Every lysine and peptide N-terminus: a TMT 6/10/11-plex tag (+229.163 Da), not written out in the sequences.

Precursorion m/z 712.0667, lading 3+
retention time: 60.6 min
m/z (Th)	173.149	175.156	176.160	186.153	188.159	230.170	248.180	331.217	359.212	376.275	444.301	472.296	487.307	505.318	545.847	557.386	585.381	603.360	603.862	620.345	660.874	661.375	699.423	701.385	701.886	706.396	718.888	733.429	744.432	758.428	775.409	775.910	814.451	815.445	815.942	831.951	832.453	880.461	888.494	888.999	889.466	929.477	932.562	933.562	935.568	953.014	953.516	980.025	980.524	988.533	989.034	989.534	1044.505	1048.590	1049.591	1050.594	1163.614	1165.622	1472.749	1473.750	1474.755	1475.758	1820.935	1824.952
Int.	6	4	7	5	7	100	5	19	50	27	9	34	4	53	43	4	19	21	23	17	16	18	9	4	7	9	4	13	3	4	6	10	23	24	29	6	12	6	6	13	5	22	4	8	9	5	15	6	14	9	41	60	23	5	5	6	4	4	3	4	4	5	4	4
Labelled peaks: [(376.275, "y1"), (505.318, "y2"), (620.345, "y3"), (733.429, "y4"), (545.847, "y5^2+"), (603.360, "y6^2+"), (660.874, "y7^2+"), (775.409, "y9^2+"), (831.951, "y10^2+"), (888.494, "y11^2+"), (359.212, "b1"), (472.296, "b2"), (585.381, "b3"), (699.423, "b4"), (814.451, "b5"), (929.477, "b6"), (1044.505, "b7"), (701.385, "b8^2+"), (815.445, "b10^2+"), (487.307, "y2-H2O"), (331.217, "a1"), (444.301, "a2"), (557.386, "a3"), (706.396, "p-NH3^3+"), (230.170, "cleaved tag"), (603.862, "y6^2+ isotope"), (661.375, "y7^2+ isotope"), (701.886, "b8^2+ isotope"), (775.910, "y9^2+ isotope"), (815.942, "b10^2+ isotope"), (832.453, "y10^2+ isotope"), (888.999, "y11^2+ isotope")]
Call: ELLNDDDKLDEK
Estimated confidence: 0.99
Elemental formula: C84[13C]12H159N18[15N]3O32
Calculated mass: 2133.1774 Da
Precursor error: +0.4 ppm
Share of listed intensity explained: 71%
Bond coverage: 11 of 11
Source protein: LD45836p (Vps37B, Q9VN88)
Residues: 23-34
Organism: Drosophila melanogaster
Measured neutral mass: 2133.178 Da
Order taken from the database: none

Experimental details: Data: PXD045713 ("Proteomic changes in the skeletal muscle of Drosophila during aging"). Sample organism: Drosophila melanogaster. Thoraces (50 per sample) homogenised in 8 M urea, LysC/trypsin digestion, TMT 10-plex labelling, pooled, basic pH reverse-phase fractionation, acidic pH C18 nanoLC-MS/MS on Orbitrap Fusion, data-dependent HCD. Recorded for this sample: run type: fraction series; strain: w1118; material: thorax (skeletal muscle), male; mixed conditions: age 1 week and 8 weeks; fraction: 1. The protease here was trypsin. The mass spectrometer used was Orbitrap Fusion, with HCD as the fragmentation method.